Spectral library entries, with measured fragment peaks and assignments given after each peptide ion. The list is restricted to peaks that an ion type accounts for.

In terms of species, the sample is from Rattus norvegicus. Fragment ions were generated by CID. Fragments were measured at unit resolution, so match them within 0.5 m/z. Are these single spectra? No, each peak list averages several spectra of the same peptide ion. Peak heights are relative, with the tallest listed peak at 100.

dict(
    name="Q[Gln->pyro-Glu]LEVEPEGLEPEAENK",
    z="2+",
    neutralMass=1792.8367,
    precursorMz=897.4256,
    mz_values=[1342.60, 1341.50, 1213.50, 1212.50, 1195.40, 987.50, 986.40, 865.20, 847.30, 817.30, 816.40, 808.20, 798.40, 720.90, 688.30, 687.30, 671.50, 606.90, 583.20, 582.20, 453.10, 425.10, 354.10],
    intensity_values=[6, 15, 32, 100, 4, 4, 12, 5, 4, 7, 34, 4, 6, 8, 11, 64, 18, 8, 4, 26, 14, 3, 5],
    label=["y12 M+1", "y12", "y11 M+1", "y11", "y11-NH3", "y9 M+1", "y9", "b8", "b8-H2O", "y7 M+1", "y7", "b7", "y7-H2O", "y13²⁺", "y6 M+1", "y6", "y12²⁺", "y11²⁺", "b5 M+1", "b5", "b4", "a4", "b3"]
)
Match probability: 99%